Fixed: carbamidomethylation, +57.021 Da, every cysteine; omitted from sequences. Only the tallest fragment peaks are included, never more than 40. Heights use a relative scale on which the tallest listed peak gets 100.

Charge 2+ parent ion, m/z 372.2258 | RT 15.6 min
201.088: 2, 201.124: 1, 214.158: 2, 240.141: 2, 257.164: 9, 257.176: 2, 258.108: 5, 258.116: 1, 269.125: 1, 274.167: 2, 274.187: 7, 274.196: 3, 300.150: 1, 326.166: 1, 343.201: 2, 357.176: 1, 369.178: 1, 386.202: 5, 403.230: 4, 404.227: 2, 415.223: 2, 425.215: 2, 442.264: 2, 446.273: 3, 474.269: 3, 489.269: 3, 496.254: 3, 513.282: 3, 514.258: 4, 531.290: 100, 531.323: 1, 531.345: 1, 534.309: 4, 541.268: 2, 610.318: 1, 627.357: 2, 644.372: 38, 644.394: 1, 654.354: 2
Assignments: 274.187 = y2+ +VR; 403.230 = y3+ +E; 474.269 = y4+ +A; 531.290 = y5+ +G; 644.372 = y6+ +L; 257.164 = y2-NH3+; 386.202 = y3-NH3+; 513.282 = y5-H2O+; 514.258 = y5-NH3+; 201.088 = int AE; 258.108 = int GAE; 357.176 = int GAEV
Peptide call: VLGAEVR (high)
Modified residues: none
Precursor mass error: +4.4 ppm
Backbone bonds with an ion: 5 of 6
Protein match: Adenosylhomocysteinase (ahcY, Q57AG3)
Species: Brucella abortus
Neutral mass: 742.437 Da
Order not shown by the fragments: V6-R7

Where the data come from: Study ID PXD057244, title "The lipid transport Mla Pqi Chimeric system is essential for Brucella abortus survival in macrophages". The sample comes from Brucella abortus. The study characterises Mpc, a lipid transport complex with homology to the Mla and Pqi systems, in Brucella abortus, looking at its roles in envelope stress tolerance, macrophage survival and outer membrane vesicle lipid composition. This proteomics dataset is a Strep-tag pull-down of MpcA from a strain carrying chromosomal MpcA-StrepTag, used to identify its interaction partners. Conditions of this sample: material: cell lysate; extract: Strep-tag affinity pull-down of MpcA (MagStrep XT beads). Digested with trypsin. The mass spectrometer used for acquisition was timsTOF Pro.